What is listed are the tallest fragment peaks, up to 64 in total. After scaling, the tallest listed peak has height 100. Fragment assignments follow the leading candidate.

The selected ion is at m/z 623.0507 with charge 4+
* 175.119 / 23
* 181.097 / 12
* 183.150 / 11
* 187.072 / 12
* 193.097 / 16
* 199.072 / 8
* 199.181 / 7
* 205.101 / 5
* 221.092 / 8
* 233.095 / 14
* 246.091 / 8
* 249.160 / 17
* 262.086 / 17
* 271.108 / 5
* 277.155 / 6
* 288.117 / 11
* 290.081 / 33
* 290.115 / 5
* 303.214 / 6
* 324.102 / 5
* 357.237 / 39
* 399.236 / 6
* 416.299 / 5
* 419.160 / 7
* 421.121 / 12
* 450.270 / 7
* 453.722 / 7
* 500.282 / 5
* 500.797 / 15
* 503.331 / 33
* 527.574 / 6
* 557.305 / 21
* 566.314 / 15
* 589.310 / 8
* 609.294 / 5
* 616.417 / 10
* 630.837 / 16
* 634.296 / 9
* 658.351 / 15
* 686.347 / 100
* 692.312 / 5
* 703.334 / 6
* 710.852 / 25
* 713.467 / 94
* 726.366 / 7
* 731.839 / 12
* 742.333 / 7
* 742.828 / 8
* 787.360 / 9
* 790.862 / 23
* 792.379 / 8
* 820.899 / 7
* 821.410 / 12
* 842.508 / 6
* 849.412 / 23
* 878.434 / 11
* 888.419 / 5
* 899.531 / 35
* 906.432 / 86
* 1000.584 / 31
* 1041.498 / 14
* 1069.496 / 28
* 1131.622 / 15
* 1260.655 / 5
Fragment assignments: 175.119 is y1, 187.072 is internal GE, 193.097 is internal YG-CO, 205.101 is internal MT-CO, 221.092 is internal YG, 233.095 is internal MT, 262.086 is internal C[+57.0215]E-CO, 288.117 is internal ETG, 290.081 is internal C[+57.0215]E, 290.115 is internal MTG, 303.214 is y2, 324.102 is internal YC[+57.0215], 357.237 is y6(2+), 399.236 is b3, 416.299 is y3, 419.160 is internal EMTG, 421.121 is internal C[+57.0215]EM, 450.270 is y8(2+), 453.722 is b8(2+), 500.282 is b4, 500.797 is y9(2+), 503.331 is y4, 557.305 is b5, 566.314 is y10(2+), 616.417 is y5, 630.837 is y11(2+), 658.351 is a6, 686.347 is b6, 710.852 is y12(2+), 713.467 is y6, 792.379 is y13(2+), 820.899 is y14(2+), 842.508 is y7, 849.412 is b7, 878.434 is a8, 888.419 is b8-H2O, 899.531 is y8, 906.432 is b8, 1000.584 is y9, 1041.498 is a9, 1069.496 is b9, 1131.622 is y10, 1260.655 is y11
Proposed sequence: RIETGEYGYC[+57.0215]EMTGEPISLKR
Reliability: 99%
Mods: carbamidomethylation on C10; Calculated monoisotopic mass: 2488.1726 Da; Error: +0.4 ppm; Bond coverage: 18 of 20; Protein match: RNA polymerase-binding transcription factor DksA (dksA, A1AZG5); Precursor neutral mass: 2488.174 Da

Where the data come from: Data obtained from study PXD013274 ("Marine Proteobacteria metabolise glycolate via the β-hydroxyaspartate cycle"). Source organism: Paracoccus denitrificans PD1222. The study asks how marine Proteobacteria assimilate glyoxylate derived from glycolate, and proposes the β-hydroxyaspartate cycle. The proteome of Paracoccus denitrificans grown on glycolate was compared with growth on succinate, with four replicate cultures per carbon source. Recorded for this sample: strain: PD1222; material: cells; time: mid-exponential phase; extract: SDS lysate, tryptic peptides (SP3). Enzymatic digestion was performed using trypsin. Recorded on Q Exactive.